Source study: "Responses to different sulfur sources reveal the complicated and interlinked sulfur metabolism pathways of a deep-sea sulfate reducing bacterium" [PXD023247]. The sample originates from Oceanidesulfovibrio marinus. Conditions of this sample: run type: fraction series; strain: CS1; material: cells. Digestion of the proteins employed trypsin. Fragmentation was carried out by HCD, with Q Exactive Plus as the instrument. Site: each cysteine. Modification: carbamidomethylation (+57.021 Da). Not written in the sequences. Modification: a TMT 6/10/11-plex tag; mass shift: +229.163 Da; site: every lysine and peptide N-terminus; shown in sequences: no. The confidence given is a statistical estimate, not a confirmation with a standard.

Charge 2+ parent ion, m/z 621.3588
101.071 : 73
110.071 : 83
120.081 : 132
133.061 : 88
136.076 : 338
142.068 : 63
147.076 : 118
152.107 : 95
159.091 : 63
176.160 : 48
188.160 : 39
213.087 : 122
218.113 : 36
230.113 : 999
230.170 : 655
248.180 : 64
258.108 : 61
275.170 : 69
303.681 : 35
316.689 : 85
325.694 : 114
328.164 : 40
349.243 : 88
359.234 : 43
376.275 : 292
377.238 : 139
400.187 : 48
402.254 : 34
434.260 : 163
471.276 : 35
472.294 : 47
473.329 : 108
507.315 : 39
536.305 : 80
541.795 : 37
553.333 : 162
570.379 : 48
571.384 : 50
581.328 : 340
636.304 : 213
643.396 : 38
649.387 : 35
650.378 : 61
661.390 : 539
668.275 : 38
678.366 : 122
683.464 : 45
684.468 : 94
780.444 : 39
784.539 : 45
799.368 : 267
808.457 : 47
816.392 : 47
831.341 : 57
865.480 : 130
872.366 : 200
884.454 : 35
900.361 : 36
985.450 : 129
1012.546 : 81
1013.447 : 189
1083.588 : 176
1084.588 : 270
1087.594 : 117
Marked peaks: 120.081 immonium F | 230.170 intact tag | 349.243 a1 | 376.275 y1 | 377.238 b1 | 434.260 b2 | 507.315 y2 | 553.333 a3 | 581.328 b3 | 661.390 y4 | 808.457 y5 | 865.480 y6
Rank 1: FGFPGMK
Est. probability: 99%
Competing matches: nothing close
Explained intensity: 33%
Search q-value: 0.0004
Protein: 4-alpha-glucanotransferase (malQ, A0A6P1ZBY7)
Protein's organism: Oceanidesulfovibrio marinus
Observed mass: 1240.703 Da
Residues whose order the peaks leave open: P4-G5